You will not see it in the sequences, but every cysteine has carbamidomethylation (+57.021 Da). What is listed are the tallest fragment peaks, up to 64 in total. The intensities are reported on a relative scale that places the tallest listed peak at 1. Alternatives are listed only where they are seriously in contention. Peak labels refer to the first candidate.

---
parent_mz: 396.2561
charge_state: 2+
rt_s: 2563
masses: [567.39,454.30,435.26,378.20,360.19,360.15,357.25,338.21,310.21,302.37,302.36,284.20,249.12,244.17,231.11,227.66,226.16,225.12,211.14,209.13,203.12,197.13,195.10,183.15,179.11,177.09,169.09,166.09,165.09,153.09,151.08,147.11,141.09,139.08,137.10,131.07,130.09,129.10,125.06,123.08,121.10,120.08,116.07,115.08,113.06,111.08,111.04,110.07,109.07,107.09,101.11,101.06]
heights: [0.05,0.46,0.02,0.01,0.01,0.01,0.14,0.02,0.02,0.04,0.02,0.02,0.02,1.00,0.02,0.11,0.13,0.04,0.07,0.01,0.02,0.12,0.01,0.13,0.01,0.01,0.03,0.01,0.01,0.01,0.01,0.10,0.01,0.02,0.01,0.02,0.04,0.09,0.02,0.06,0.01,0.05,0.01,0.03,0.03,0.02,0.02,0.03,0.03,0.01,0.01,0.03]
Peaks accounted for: 147.11 is y1 +K, 244.17 is y2 +P, 357.25 is y3 +L, 454.30 is y4 +P, 227.66 is y4^2, 567.39 is y5 +L, 284.20 is y5^2, 225.12 is b2 +[-17.0265]-QL, 338.21 is b3 +L, 435.26 is b4 +P, 129.10 is y1-H2O, 130.09 is y1-NH3, 226.16 is y2-H2O, 197.13 is a2, 310.21 is a3, 183.15 is LP-CO internal, 211.14 is LP internal, 101.11 is K immonium
Assignment: [-17.0265]-QLLPLPK, high, 98%
Elemental formula: C39H66N8O9
Precursor mass error: +3.0 ppm
Explained intensity: 80%
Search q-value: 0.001
Protein's organism: Legionella pneumophila
Observed mass: 790.498 Da

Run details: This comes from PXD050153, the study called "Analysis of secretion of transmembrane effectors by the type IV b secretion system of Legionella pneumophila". The sample derives from Legionella pneumophila. Protease used: trypsin. For these measurements the instrument was Q Exactive and fragmentation was done by HCD.